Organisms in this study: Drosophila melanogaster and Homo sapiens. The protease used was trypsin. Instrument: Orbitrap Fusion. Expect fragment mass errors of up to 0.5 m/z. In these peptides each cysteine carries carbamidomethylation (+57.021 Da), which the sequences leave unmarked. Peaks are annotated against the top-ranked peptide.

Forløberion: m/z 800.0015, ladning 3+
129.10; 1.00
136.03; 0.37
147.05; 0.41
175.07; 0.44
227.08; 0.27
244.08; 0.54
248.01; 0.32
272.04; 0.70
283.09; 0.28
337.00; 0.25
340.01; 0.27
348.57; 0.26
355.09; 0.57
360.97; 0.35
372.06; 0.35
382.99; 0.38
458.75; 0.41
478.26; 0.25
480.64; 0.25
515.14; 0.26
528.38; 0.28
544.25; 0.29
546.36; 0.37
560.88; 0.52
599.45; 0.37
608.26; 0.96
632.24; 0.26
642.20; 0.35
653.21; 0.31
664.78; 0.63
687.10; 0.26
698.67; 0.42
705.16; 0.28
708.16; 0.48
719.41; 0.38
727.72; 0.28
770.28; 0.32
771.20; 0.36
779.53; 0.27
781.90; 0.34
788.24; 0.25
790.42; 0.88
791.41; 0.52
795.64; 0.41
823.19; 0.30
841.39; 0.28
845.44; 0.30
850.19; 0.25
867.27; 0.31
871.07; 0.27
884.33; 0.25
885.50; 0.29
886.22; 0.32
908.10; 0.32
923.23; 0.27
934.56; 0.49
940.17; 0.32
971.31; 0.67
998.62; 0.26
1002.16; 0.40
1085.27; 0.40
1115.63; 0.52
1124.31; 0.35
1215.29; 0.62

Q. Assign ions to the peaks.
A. 136.03: immonium Y, 175.07: y1, 480.64: b9^2+, 560.88: b10^2+, 642.20: b11^2+, 653.21: b6, 698.67: b12^2+, 705.16: y16^3+, 708.16: y5, 788.24: y11^2+, 823.19: b8, 871.07: y6, 1002.16: y7, 1115.63: y8

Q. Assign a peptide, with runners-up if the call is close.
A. LGDHETAVHCYIMYCEDER
Certainty: very strong

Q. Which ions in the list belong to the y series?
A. y1, y5, y6, y7, y8, y11 and y16.

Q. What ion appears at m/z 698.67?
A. m/z 698.67 = b12^2+; the first 12 residues (LGDHETAVHCYI), charge 2+.

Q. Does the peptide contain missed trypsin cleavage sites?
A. Missed sites: 0.